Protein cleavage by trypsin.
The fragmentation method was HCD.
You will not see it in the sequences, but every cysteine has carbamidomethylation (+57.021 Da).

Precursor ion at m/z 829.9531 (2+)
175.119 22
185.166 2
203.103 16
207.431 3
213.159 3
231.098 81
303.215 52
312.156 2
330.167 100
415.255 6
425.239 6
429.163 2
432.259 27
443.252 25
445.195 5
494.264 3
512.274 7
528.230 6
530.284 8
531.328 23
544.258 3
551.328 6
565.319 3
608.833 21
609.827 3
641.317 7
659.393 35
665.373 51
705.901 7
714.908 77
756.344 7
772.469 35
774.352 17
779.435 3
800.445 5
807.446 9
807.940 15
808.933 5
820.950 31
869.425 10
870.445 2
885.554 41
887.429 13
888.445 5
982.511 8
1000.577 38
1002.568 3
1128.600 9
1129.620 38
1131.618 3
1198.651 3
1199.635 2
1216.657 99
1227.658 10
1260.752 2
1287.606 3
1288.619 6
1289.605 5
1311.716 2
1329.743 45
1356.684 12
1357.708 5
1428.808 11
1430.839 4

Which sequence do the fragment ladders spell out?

The precursor at m/z 829.9531, charge 2+, has a neutral mass of 1657.892 Da.

Stepping through the y ions from the C-terminus, beginning from water plus a proton (19.018):
y1 175.119: +156.101 = R
y2 303.215: +128.096 = K
y3 432.259: +129.044 = E
y4 531.328: +99.069 = V
y5 659.393: +128.065 = Q
y6 772.469: +113.076 = L/I
y7 885.554: +113.085 = L/I
y8 1000.577: +115.023 = D
y9 1129.620: +129.043 = E
y10 1216.657: +87.037 = S
y11 1329.743: +113.086 = L/I
y12 1428.808: +99.065 = V
Whole peptide (MH+) minus the last y ion: 230.09 = a gap, perhaps E + T, or M + V

Starting from a proton (1.007), the b series reads from the N-terminus:
b2 231.098: +230.091 = a gap, perhaps E + T, or M + V
b3 330.167: +99.069 = V
b4 443.252: +113.085 = L/I
b5 530.284: +87.032 = S
b7 774.352: +244.068 = a gap, perhaps D + E
b8 887.429: +113.077 = L/I
b? 1227.658: +340.229 = a gap (residues unknown)
b? 1356.684: +129.026 = E
Remaining mass between the last b ion and MH+ - H2O: 284.20 = a gap, perhaps K + R

These singly charged ions give only part of the sequence: <gap 230.091>VLSEDLLQVEKR. I and L are not distinguished.

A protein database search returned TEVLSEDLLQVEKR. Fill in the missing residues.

Gap 230.091 -> TE (230.090)
Its calculated mass is 1657.889 Da, and the precursor gives 1657.892.

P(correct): 0.99
Ions assigned:
* 175.119 = y1
* 303.215 = y2
* 432.259 = y3
* 531.328 = y4
* 659.393 = y5
* 772.469 = y6
* 885.554 = y7
* 1000.577 = y8
* 1129.620 = y9
* 565.319 = y9++
* 1216.657 = y10
* 608.833 = y10++
* 1329.743 = y11
* 665.373 = y11++
* 1428.808 = y12
* 714.908 = y12++
* 779.435 = y13++
* 231.098 = b2
* 330.167 = b3
* 443.252 = b4
* 530.284 = b5
* 774.352 = b7
* 887.429 = b8
* 1227.658 = b11
* 1356.684 = b12
* 1198.651 = y10-H2O
* 1199.635 = y10-NH3
* 1311.716 = y11-H2O
* 705.901 = y12-H2O++
* 312.156 = b3-H2O
* 425.239 = b4-H2O
* 512.274 = b5-H2O
* 641.317 = b6-H2O
* 756.344 = b7-H2O
* 869.425 = b8-H2O
* 982.511 = b9-H2O
* 203.103 = a2
* 415.255 = a4
* 820.950 = precursor-H2O++
* 185.166 = internal VL-CO
* 213.159 = internal VL
* 445.195 = internal LSED